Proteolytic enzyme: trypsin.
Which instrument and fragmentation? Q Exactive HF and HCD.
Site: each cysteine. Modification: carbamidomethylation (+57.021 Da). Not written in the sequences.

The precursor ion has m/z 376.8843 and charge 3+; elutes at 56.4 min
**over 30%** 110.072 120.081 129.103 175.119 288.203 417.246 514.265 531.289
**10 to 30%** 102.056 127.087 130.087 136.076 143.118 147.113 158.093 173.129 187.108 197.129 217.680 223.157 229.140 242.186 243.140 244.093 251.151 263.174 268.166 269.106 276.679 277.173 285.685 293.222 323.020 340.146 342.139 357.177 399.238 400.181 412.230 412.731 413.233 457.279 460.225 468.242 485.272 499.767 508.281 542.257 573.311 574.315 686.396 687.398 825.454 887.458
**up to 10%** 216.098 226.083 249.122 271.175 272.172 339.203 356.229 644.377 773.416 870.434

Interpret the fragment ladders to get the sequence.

Precursor neutral mass is 1127.631 Da (m/z 376.8843, charge state 3+).

Beginning at water plus a proton (19.018), read the y ions from the C-terminus:
y1 175.119: +156.101 = R
y2 288.203: +113.084 = L/I
y3 417.246: +129.043 = E
y4 531.289: +114.043 = N
y5 644.377: +113.088 = L/I
y6 773.416: +129.039 = E
y7 887.458: +114.042 = N
From the last y ion to the intact peptide (MH+): 241.18 = a gap (could be K + L/I, in either order)

For the b series, read from the N-terminus and start from a proton (1.007):
b2 242.186: +241.179 = a gap (could be K + L/I, in either order)
b3 356.229: +114.043 = N
b4 485.272: +129.043 = E

What the steps support is [gap 241.179]NELNELR; they leave the rest open. Read L as L or I.

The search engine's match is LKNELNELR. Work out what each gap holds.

241.179 Da is LK, whose residues add up to 241.179.
Peptide mass: 1127.630 Da (calculated).

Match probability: 99%
Matched peaks: 102.06 [imm E]; 158.09 [y1-NH3]; 175.12 [y1]; 242.19 [b2]; 243.14 [b4^2+]; 271.18 [y2-NH3]; 288.20 [y2]; 339.20 [b3-NH3]; 356.23 [b3]; 357.18 [int. NEL]; 399.24 [y3-H2O]; 417.25 [y3]; 457.28 [a4]; 468.24 [b4-NH3]; 485.27 [b4]; 499.77 [y8-NH3^2+]; 508.28 [y8^2+]; 514.27 [y4-NH3]; 531.29 [y4]; 644.38 [y5]; 773.42 [y6]; 870.43 [y7-NH3]; 887.46 [y7]